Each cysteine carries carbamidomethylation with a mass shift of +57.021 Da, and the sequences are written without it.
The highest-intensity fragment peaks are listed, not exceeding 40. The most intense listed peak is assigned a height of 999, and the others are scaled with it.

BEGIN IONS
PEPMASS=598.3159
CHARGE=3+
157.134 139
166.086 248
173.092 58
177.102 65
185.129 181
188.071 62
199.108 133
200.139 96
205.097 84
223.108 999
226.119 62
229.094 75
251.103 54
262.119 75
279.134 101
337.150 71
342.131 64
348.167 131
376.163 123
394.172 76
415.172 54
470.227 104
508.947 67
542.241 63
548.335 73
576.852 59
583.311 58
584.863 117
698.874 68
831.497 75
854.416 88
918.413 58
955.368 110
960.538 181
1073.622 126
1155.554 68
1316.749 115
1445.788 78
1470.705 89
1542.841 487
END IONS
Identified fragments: 831.50 -> y7, 960.54 -> y8 +E, 1073.62 -> y9 +L, 1316.75 -> y11 +DK, 1445.79 -> y12 +E, 1542.84 -> y13 +P, 251.10 -> b2 +SY, 223.11 -> a2, 342.13 -> internal PED, 470.23 -> internal PEDK, 583.31 -> internal PEDKL
Candidate sequences:
  SYPEDKLESLQDKIK | 90%
Calculated mass: 1791.9254 Da; Matched intensity: 46%; Bond coverage: 6 of 14; From protein: Glyoxalase 1 (glod-4, Q09253); Species: Caenorhabditis elegans; Observed mass: 1791.926 Da; Specificity: one end was not made by the enzyme

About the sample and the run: Biological source: Caenorhabditis elegans. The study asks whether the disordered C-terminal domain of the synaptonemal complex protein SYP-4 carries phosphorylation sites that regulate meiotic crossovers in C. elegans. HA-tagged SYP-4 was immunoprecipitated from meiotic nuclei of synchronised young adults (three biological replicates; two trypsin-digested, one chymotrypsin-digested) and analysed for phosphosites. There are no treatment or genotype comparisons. Experimental condition: strain: syp-4::ha(ie29); gfp::cosa-1(meIs8); genotype: HA-tagged SYP-4, GFP-tagged COSA-1; material: meiotic nuclei from germline; time: young adult (48 hours after L1); medium: peptone-enriched nematode growth medium with E. coli OP50; treatment: bait: anti-HA antibody (SYP-4::HA); extract: anti-HA immunoprecipitation, in-gel digestion. Digestion protease: chymotrypsin.